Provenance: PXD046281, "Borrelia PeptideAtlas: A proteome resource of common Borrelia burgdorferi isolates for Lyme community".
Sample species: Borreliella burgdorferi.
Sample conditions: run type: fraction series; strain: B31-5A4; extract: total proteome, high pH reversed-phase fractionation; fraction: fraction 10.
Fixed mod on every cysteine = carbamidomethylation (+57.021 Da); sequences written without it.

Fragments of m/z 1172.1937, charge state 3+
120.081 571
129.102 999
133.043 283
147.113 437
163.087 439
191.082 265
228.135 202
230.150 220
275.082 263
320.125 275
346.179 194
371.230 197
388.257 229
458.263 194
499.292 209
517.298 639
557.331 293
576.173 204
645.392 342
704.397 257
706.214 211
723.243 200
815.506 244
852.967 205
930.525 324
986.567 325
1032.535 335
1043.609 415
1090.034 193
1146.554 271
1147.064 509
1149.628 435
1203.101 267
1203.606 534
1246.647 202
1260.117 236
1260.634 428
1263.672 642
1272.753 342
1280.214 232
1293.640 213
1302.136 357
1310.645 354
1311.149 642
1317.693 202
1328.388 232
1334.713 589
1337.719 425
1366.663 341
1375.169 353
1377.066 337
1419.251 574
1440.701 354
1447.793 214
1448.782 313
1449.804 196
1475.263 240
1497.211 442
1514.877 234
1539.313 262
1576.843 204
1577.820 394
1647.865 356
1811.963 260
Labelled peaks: y(1) +K 147.11; y(3) +QL 388.26; y(4) +E 517.30; y(5) +K 645.39; y(8) +NNL 986.57; y(9) +Y 1149.63; y(10) +N 1263.67; y(11) +A 1334.71; y(12) +L 1447.79; y(13) +E 1576.84; y(14)(2+) +K 852.97; y(19)(2+) 1146.55; y(20)(2+) +L 1203.10; y(21)(2+) +N 1260.12; y(22)(2+) +T 1310.65; y(23)(2+) +E 1375.17; y(25)(2+) +N[Deamidated]E 1497.21; y(1)-H2O 129.10; y(3)-NH3 371.23; y(4)-H2O 499.29; y(10)-NH3 1246.65; y(11)-NH3 1317.69; y(22)-NH3(2+) 1302.14; y(23)-NH3(2+) 1366.66; Imm-F 120.08; Imm-C(cam) 133.04; y(19)(2+) iso1 1147.06; y(20)(2+) iso1 1203.61; y(21)(2+) iso1 1260.63; y(22)(2+) iso1 1311.15; y(12) iso1 1448.78; y(12) iso2 1449.80
Peptide candidates: {"[Acetyl]-FGDCN[Deamidated]EETNLNDDQDKELANYNNLKEQLK": 0.45, "[Acetyl]-FGDCNEETNLNDDQ[Deamidated]DKELANYNNLKEQLK": 0.25, "[Acetyl]-FGDCNEETNLNDDQDKELANYNNLKEQLK at M+1": 0.10, "[Acetyl]-FGDCNEETN[Deamidated]LNDDQDKELANYNNLKEQLK": 0.10}
Measured neutral mass: 3513.559 Da